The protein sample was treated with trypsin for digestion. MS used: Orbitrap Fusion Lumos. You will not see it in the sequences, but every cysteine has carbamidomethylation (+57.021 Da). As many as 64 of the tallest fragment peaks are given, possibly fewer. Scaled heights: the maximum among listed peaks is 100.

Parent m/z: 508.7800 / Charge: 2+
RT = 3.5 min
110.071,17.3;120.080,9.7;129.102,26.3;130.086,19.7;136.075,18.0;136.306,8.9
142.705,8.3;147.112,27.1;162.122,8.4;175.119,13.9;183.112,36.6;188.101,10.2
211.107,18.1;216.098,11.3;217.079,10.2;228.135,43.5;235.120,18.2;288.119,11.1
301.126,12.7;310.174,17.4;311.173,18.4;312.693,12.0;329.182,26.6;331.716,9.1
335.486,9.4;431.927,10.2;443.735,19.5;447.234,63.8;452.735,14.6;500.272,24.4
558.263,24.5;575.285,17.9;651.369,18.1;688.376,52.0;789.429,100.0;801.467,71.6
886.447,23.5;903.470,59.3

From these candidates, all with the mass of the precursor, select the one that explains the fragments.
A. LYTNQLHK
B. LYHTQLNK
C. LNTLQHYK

Best fit: C

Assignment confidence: secure, 99%
Ions assigned:
y6	789.429
y3	447.234
y7	903.470
y5	688.376
b2	228.135
y1	147.112
b3	329.182
y1-H2O	129.102
y4-NH3	558.263
precursor-NH3 2+	500.272
y7-NH3	886.447
y1-NH3	130.086
b3-H2O	311.173
b2-NH3	211.107
Y immonium	136.075
y4	575.285
y2	310.174
H immonium	110.071
int(NT)	216.098
int(NT-CO)	188.101